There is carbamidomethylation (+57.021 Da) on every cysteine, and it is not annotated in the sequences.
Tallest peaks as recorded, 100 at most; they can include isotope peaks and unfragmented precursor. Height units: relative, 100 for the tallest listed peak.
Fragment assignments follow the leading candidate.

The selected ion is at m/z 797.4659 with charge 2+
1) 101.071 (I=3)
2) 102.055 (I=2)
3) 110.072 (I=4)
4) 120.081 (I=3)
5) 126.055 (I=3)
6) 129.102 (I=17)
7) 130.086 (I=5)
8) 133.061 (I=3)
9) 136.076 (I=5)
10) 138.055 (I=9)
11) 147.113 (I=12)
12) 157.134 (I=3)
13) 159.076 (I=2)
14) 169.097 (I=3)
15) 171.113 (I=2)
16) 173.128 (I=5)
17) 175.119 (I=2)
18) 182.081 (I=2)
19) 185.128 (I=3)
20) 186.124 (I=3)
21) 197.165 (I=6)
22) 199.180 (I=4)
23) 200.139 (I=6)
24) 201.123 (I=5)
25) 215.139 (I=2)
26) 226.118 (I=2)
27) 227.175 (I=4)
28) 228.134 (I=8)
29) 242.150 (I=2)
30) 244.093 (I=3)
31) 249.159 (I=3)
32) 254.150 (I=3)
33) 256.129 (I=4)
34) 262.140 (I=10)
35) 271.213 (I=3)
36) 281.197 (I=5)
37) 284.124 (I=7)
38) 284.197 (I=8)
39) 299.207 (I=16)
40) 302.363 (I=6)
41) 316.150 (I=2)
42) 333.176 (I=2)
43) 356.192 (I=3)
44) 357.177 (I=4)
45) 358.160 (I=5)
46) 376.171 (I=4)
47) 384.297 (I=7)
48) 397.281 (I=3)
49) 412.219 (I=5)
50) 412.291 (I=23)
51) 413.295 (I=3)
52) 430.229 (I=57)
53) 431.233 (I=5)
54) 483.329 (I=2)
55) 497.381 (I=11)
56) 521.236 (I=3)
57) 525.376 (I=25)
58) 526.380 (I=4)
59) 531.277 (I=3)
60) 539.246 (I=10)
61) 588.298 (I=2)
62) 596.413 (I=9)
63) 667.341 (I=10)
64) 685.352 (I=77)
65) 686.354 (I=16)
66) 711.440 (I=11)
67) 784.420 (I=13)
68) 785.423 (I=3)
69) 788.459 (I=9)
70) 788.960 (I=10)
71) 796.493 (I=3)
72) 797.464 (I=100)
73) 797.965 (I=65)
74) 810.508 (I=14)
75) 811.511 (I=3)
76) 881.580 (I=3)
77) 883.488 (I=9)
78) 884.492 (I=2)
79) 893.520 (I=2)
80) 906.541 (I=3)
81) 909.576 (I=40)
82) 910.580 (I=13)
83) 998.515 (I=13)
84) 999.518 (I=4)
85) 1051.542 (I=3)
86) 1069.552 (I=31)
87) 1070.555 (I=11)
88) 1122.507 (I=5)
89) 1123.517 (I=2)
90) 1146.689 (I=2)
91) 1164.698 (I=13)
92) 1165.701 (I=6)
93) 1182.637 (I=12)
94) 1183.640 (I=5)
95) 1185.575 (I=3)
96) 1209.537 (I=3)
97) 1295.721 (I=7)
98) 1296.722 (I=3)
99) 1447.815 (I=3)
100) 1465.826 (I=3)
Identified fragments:
* 147.11 = y1 +K
* 262.14 = y2 +D
* 333.18 = y3 +A
* 430.23 = y4 +P
* 531.28 = y5 +T
* 588.30 = y6 +G
* 685.35 = y7 +P
* 784.42 = y8 +V
* 883.49 = y9 +V
* 998.52 = y10 +D
* 1069.55 = y11 +A
* 1182.64 = y12 +I
* 1295.72 = y13 +L
* 1465.83 = y15 +GI
* 186.12 = b2 +KG
* 299.21 = b3 +I
* 412.29 = b4 +L
* 525.38 = b5 +I
* 596.41 = b6 +A
* 711.44 = b7 +D
* 810.51 = b8 +V
* 909.58 = b9 +V
* 1164.70 = b12 +PGT
* 1447.82 = b15 +PAD
* 129.10 = y1-18
* 130.09 = y1-17
* 316.15 = y3-17
* 412.22 = y4-18
* 667.34 = y7-18
* 1051.54 = y11-18
* 169.10 = b2-17
* 281.20 = b3-18
* 1146.69 = b12-18
* 271.21 = a3
* 384.30 = a4
* 497.38 = a5
* 881.58 = a9
* 788.46 = p-18^2+
* 797.46 = p^2+
* 157.13 = internal IA-28
* 159.08 = internal GT
* 171.11 = internal GI
* 185.13 = internal IA
* 199.18 = internal IL-28
* 227.18 = internal IL
* 254.15 = internal VPG
* 256.13 = internal PGT
* 284.12 = internal PAD
* 284.20 = internal GIL
* 397.28 = internal GILI
* 539.25 = internal PGTPAD
* 413.30 = b4 iso1
* 431.23 = y4 iso1
* 526.38 = b5 iso1
* 686.35 = y7 iso1
* 785.42 = y8 iso1
* 788.96 = p-18^2+ iso1
* 797.97 = p^2+ iso1
* 811.51 = b8 iso1
* 884.49 = y9 iso1
* 910.58 = b9 iso1
* 999.52 = y10 iso1
* 1070.56 = y11 iso1
* 1165.70 = b12 iso1
* 1183.64 = y12 iso1
* 1296.72 = y13 iso1
Matches:
#1 KGILIADVVPGTPADK 0.99
PTMs: none | Elemental formula: C72H124N18O22 | Backbone bonds with an ion: 15 of 15

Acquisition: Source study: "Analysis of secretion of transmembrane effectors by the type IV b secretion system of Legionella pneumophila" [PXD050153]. Organism: Legionella pneumophila. The protein sample was treated with trypsin for digestion. Acquisition details: instrument Q Exactive, fragmentation HCD.